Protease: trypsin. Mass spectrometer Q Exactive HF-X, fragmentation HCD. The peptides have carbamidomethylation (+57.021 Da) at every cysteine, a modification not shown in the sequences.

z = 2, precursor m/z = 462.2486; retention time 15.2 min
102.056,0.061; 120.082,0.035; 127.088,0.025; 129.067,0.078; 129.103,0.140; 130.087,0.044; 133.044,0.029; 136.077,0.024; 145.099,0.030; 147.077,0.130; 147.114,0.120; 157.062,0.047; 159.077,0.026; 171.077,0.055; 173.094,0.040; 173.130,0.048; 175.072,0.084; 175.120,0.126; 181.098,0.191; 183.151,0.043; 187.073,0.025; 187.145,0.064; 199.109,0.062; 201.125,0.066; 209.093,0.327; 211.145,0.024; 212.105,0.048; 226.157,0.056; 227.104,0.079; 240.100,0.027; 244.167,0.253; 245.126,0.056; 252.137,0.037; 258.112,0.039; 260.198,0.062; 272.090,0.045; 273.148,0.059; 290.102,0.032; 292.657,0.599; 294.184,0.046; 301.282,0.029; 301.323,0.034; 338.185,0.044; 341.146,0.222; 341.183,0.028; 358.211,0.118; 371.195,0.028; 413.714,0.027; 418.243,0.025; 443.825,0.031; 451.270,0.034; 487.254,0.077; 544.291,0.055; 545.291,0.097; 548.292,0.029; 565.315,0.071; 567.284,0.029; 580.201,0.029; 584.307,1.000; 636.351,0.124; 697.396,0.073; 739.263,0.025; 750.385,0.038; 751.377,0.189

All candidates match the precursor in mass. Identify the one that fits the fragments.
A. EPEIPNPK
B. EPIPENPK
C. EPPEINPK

EPIPENPK (B).

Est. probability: 99%
Fragment ions:
y1 147.114
y2 244.167
y3 358.211
y4 487.254
y5 584.307
y5++ 292.657
y6 697.396
b2 227.104
y1-H2O 129.103
y1-NH3 130.087
y2-H2O 226.157
y3-NH3 341.183
y5-NH3 567.284
b2-H2O 209.093
a1 102.056
a2 199.109
internal-PI-CO 183.151
internal-PI 211.145
internal-NP 212.105
internal-PEN 341.146
Likely also present: SSDANLYR [z=2] - b2 175.072, y1 175.120, b3 290.102, y2 338.185, y3 451.270, y4 565.315, y5 636.351, y6 751.377